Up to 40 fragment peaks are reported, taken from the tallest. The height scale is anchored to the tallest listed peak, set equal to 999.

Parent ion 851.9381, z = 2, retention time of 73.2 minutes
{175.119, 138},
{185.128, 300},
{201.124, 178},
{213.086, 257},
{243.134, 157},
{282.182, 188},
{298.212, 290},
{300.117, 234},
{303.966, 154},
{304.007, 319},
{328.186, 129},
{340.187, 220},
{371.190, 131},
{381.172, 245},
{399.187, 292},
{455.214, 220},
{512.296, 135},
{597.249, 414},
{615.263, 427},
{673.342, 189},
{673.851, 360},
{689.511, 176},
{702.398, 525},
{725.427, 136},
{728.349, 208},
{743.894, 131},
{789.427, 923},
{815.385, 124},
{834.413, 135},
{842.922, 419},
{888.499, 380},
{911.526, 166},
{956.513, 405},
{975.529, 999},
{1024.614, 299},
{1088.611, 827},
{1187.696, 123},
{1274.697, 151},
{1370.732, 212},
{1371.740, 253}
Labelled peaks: 175.12 y1, 702.40 y6, 789.43 y7, 888.50 y8, 975.53 y9, 1088.61 y10, 1187.70 y11, 1274.70 y12, 743.89 y14++, 615.26 b6, 728.35 b7, 815.39 b8, 725.43 y7-CH4SO, 911.53 y9-CH4SO, 1024.61 y10-CH4SO, 1371.74 y13-H2O, 597.25 b6-H2O, 842.92 precursor-H2O++, 201.12 int IS, 213.09 int DP, 300.12 int PDS, 371.19 int SVSP, 399.19 int PDSV
Candidate peptides:
1. TDPDSVISVSPAVM[Oxidation]IR	0.99
PTMs: oxidation on M14
Molecular formula: C72H123N19O26S
Mass error: +0.5 ppm
Intensity explained: 67%
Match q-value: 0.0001
Taxon: Bos taurus
Precursor neutral mass: 1701.862 Da

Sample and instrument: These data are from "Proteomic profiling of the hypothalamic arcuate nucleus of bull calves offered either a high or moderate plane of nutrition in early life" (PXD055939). The sample originates from Bos taurus. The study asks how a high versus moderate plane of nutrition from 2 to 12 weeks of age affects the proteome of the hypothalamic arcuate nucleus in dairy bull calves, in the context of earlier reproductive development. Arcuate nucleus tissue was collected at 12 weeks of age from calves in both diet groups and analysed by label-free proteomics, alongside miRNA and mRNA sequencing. Experimental condition: material: hypothalamic arcuate nucleus. Digestion of the proteins employed trypsin. The peptide ions were fragmented by HCD; the mass spectrometer was Q Exactive HF.